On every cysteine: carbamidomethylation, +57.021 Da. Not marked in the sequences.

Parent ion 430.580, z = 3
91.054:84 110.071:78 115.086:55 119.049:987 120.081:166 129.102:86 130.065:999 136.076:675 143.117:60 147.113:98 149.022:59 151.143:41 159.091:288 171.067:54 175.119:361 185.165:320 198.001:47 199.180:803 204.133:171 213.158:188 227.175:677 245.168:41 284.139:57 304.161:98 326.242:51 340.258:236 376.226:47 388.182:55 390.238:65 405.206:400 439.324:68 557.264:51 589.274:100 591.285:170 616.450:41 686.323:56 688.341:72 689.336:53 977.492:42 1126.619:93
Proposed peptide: LLIVYPWTQ(deam)R
Conf.: 99%
Calculated monoisotopic mass: 1288.7180 Da
Explained intensity: 56%
Backbone bonds with an ion: 8 of 9
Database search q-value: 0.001
Measured neutral mass: 1288.718 Da
Peak annotations: 136.08 = immonium Y; 159.09 = immonium W; 175.12 = y1; 185.17 = internal-IV-CO; 199.18 = a2; 213.16 = internal-IV; 227.18 = b2; 284.14 = internal-PW; 304.16 = y2; 326.24 = internal-LIV; 340.26 = b3; 388.18 = y3-NH3; 405.21 = y3; 439.32 = b4; 591.29 = y4; 688.34 = y5

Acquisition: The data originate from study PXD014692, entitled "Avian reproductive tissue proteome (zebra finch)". The origin of the sample is Taeniopygia guttata. Sample details: run type: fraction series; extract: RIPA buffer protein extract, SDS-PAGE in-gel tryptic digest. Protease: trypsin. Tandem mass spectra were obtained on Q Exactive by means of HCD fragmentation.